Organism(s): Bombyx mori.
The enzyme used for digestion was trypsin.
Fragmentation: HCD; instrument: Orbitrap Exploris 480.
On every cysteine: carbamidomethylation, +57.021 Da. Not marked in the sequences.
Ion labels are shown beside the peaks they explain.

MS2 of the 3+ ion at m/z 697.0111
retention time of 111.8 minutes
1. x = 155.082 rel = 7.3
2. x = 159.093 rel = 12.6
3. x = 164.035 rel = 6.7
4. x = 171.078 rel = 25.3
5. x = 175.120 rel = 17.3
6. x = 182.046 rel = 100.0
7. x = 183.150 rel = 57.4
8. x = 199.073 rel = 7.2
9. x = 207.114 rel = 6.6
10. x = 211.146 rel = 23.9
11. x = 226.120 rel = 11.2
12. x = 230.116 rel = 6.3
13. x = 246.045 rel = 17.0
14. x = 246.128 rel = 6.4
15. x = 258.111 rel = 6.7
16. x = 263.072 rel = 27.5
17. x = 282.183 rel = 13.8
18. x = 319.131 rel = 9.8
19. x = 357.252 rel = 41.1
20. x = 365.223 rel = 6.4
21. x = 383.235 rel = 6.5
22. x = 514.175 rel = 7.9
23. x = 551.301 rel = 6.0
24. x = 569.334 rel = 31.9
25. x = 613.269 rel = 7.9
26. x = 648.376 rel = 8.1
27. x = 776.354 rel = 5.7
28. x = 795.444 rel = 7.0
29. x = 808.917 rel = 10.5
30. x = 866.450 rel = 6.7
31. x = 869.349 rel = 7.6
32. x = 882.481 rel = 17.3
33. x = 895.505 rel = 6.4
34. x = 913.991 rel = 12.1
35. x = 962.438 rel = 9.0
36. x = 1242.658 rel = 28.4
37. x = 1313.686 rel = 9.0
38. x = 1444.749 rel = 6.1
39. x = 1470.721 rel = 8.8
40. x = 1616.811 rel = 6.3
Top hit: unidentified